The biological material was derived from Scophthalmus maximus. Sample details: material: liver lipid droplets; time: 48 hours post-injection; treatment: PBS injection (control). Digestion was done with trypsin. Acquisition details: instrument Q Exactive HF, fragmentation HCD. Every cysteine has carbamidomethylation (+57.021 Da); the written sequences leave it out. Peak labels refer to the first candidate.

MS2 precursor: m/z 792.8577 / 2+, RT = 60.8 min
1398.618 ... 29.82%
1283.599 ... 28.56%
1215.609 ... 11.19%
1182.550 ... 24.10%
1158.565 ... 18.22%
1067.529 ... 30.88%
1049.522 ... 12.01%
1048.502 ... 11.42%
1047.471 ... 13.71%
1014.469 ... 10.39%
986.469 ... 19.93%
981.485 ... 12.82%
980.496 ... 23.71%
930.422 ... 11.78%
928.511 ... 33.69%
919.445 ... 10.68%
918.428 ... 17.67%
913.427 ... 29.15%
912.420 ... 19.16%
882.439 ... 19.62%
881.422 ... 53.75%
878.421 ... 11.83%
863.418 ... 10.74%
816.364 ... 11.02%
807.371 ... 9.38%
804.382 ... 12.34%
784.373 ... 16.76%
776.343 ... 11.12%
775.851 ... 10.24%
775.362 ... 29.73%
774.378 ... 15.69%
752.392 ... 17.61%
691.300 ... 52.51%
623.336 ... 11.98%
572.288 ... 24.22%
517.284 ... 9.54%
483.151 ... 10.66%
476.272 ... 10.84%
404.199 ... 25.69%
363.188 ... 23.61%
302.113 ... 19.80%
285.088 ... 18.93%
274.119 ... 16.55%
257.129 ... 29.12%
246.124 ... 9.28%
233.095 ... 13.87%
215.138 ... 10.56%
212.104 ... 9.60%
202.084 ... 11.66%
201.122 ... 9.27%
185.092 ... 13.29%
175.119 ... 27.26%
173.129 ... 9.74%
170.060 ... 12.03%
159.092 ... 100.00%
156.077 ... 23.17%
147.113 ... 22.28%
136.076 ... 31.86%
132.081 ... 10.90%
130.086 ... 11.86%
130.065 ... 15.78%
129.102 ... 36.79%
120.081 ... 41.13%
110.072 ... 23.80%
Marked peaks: immonium F at 120.08 | y1-H2O at 129.10 | y1-NH3 at 130.09 | y1 at 147.11 | immonium W at 159.09 | internal LS-CO at 173.13 | internal LS at 201.12 | a2 at 274.12 | b2-NH3 at 285.09 | b2 at 302.11 | y3 at 363.19 | y4 at 476.27 | y5 at 623.34 | y12-NH3++ at 691.30 | y6 at 752.39 | y7-H2O at 863.42 | y7 at 881.42 | y8 at 980.50 | y9-H2O at 1049.52 | y9 at 1067.53 | y10 at 1182.55 | y11 at 1283.60 | y12 at 1398.62
Candidate sequences:
* WN[Deamidated]TDSVEEFLSEK (near certain)
Modifications: deamidation on N2
Molecular formula: C70H101N15O27
Share of listed intensity explained: 48%
Measured neutral mass: 1583.701 Da
Order taken from the database: S11-E12